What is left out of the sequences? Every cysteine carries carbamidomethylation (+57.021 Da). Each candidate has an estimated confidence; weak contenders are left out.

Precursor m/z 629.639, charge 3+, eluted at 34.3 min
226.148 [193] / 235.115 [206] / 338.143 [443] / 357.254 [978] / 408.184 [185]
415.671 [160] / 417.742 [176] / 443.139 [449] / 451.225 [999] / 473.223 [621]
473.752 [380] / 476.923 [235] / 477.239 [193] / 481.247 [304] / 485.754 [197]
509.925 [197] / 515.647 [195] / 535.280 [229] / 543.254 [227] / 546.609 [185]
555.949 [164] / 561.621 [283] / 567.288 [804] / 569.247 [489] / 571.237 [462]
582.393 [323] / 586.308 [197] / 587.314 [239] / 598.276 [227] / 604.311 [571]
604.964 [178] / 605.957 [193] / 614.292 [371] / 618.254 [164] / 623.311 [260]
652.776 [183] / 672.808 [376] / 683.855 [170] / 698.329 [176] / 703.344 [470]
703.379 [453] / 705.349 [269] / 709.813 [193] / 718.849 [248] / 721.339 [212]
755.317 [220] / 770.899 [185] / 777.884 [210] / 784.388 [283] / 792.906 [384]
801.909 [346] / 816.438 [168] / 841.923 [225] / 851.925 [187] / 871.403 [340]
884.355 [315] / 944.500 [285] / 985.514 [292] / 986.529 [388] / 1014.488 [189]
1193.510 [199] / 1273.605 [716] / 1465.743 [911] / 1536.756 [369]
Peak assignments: 357.254 y3 | 604.311 y5 | 703.379 y6 | 473.752 y8(2+) | 1273.605 y11 | 718.849 y12(2+) | 605.957 y15(3+) | 338.143 b3 | 451.225 b4 | 614.292 b5 | 586.308 y5-18 | 443.139 PDDD internal | 543.254 HEIY internal | 571.237 PDDDK internal
Putative peptide: AHEIYPDDDKVCSLPK
Confidence in the match: 90%
Mods: only the fixed ones; Elemental formula: C82H127N21O28S; Monoisotopic mass: 1885.8880 Da; Explained intensity: 32%; Backbone bonds with an ion: 8 of 15; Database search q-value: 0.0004; Order not shown by the fragments: H2-E3, P6-D8, D9-K10, C12-S13, L14-K16

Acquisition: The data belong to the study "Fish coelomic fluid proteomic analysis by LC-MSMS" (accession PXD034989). Proteins were cut into peptides with trypsin. These spectra were measured on timsTOF Pro.